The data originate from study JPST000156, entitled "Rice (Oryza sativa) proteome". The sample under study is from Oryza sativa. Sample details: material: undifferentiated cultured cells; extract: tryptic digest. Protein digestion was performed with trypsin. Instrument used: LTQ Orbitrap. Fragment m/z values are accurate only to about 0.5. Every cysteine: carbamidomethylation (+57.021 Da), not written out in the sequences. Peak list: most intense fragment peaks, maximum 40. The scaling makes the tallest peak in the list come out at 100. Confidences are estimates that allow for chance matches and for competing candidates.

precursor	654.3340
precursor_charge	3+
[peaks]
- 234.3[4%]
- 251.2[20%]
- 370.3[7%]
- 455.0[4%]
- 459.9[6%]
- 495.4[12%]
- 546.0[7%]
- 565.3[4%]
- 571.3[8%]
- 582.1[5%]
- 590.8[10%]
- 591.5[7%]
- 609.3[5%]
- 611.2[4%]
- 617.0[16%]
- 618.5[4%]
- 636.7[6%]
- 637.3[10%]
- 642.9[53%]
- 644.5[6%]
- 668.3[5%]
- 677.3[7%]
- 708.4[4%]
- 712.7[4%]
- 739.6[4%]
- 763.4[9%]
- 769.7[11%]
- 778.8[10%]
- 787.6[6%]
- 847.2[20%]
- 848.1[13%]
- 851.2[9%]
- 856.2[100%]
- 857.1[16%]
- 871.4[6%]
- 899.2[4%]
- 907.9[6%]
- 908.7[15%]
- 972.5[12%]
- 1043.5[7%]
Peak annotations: y5 609.3, y6 708.4, y7 871.4, y8 972.5, y9 1043.5, y10^2 590.8, y13^2 787.6, y14^2 856.2, y15^3 617.0, b2 251.2, b5 644.5, b7^2 459.9, b8^2 495.4, b9^2 546.0, b13^2 769.7, b14^2 851.2, b15^2 907.9, b3-H2O 370.3, b6-H2O 763.4, b10-H2O^2 618.5, y13-NH3^2 or y13-H2O^2 778.8, y14-H2O^2 or y14-NH3^2 847.2
Call: LHHQKHHATYVANYNK, 0.99
Mass error: -0.7 ppm; Explained intensity: 63%; Bond coverage: 13 of 15; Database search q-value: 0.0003; Neutral mass: 1959.980 Da; Order taken from the database: Q4-K5, A12-N13